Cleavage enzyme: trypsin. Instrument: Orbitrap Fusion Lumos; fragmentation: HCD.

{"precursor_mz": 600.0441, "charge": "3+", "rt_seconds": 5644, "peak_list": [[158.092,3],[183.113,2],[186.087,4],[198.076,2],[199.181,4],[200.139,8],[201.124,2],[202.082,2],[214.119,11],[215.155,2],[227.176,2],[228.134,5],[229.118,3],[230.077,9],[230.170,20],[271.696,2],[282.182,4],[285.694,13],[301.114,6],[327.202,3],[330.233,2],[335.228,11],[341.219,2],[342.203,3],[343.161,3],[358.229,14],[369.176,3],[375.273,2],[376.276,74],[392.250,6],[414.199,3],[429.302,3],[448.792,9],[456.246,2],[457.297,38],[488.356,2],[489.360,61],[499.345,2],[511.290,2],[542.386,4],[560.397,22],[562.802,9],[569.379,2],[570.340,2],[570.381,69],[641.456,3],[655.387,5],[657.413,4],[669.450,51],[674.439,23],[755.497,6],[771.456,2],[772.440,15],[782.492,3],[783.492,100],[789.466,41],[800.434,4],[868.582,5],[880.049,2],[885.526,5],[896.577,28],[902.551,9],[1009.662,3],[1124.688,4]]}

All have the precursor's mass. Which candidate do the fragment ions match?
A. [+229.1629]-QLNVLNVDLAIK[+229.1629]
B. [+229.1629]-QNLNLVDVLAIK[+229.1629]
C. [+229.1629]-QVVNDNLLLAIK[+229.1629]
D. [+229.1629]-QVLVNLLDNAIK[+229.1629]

Answer: D

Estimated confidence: very high
Annotated peaks:
- int. NA-CO, 158.09
- int. NA, 186.09
- int. LL-CO, 199.18
- int. NL-CO, 200.14
- int. LD-CO, 201.12
- int. DN-CO, 202.08
- int. VN, 214.12
- int. LL, 227.18
- int. NL, 228.13
- int. LD, 229.12
- int. DN, 230.08
- cleaved tag, 230.17
- int. DNA, 301.11
- int. LVN, 327.20
- a1, 330.23
- int. NLL, 341.22
- int. LLD, 342.20
- int. LDN, 343.16
- b1, 358.23
- y1, 376.28
- int. LDNA, 414.20
- a2, 429.30
- int. NLLD, 456.25
- b2, 457.30
- y2, 489.36
- a3, 542.39
- y3, 560.40
- b3, 570.38
- a4, 641.46
- y4-NH3, 657.41
- b4, 669.45
- y4, 674.44
- a5, 755.50
- y5-H2O, 771.46
- y5-NH3, 772.44
- b5, 783.49
- y5, 789.47
- a6, 868.58
- y6-NH3, 885.53
- b6, 896.58
- y6, 902.55
- b7, 1009.66
- b8, 1124.69